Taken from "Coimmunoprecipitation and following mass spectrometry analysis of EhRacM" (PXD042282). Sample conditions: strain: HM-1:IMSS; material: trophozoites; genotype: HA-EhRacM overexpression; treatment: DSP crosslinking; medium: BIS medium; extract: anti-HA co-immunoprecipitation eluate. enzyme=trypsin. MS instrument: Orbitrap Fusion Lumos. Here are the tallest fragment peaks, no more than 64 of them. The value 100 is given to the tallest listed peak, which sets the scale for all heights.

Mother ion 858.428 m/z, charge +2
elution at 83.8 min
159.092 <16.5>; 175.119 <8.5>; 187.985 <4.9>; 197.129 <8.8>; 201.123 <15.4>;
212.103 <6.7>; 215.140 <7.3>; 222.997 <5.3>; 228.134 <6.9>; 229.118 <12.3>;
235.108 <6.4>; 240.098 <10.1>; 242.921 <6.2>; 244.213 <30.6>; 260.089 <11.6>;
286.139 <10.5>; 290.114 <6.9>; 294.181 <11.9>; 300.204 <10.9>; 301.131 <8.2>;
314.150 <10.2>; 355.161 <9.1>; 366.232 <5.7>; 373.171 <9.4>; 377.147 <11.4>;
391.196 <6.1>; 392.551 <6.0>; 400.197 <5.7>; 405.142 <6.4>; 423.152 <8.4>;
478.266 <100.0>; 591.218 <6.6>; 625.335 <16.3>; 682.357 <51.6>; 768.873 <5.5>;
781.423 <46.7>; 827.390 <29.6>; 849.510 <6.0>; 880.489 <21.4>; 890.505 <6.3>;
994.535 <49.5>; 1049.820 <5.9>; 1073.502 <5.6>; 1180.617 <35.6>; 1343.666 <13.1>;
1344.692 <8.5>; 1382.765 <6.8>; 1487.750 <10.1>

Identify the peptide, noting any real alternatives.
IDGSYWNVVGFPSFK
Chance of being right: 0.99

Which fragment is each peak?
159.092 = immonium W, 201.123 = a2, 229.118 = b2, 235.108 = internal-SF, 260.089 = internal-DGS, 286.139 = b3, 294.181 = y2, 301.131 = internal-WN, 355.161 = b4-18, 373.171 = b4, 400.197 = internal-WNV, 423.152 = internal-DGSY, 478.266 = y4, 625.335 = y5, 682.357 = y6, 781.423 = y7, 880.489 = y8, 994.535 = y9, 1073.502 = b10-18, 1180.617 = y10, 1343.666 = y11

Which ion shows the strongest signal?
The ion y4 gives the peak at m/z 478.266; it corresponds to the last 4 residues (PSFK), charge 1+.

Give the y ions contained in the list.
y2, y4, y5, y6, y7, y8, y9, y10 and y11.